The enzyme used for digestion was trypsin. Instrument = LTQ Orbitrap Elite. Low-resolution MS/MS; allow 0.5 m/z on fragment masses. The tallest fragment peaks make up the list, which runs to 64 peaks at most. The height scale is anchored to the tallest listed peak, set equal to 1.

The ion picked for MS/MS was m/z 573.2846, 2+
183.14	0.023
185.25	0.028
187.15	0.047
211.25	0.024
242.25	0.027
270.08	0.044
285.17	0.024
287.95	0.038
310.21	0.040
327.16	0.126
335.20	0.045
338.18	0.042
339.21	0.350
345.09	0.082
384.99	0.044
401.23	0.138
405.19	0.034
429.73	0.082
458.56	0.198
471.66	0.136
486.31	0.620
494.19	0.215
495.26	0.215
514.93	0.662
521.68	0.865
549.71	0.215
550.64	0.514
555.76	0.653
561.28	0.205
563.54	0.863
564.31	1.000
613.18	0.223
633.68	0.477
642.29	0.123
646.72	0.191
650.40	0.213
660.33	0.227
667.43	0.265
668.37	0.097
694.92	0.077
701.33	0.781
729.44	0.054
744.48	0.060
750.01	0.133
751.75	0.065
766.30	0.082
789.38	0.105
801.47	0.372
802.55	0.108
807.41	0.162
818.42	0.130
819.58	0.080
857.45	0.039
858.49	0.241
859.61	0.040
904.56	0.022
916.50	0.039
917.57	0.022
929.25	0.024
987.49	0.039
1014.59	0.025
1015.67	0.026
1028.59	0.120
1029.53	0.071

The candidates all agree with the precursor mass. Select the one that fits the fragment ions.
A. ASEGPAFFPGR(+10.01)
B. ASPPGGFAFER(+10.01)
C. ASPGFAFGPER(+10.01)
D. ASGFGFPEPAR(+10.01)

A. The number of matched b and y ions is 16 for A, 3 for B, 3 for C and 3 for D.

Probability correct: 0.99
Fragment matches:
185.25 y(1)
242.25 y(2)
270.08 b(3)-H2O
327.16 b(4)-H2O
339.21 y(3)
345.09 b(4)
401.23 y(7)²⁺
429.73 y(8)²⁺
486.31 y(4)
494.19 y(9)²⁺
564.31 parent-H2O²⁺
642.29 b(7)-H2O
660.33 b(7)
789.38 b(8)-H2O
801.47 y(7)
802.55 y(7) M+1
807.41 b(8)
858.49 y(8)
859.61 y(8) M+1
904.56 b(9)
987.49 y(9)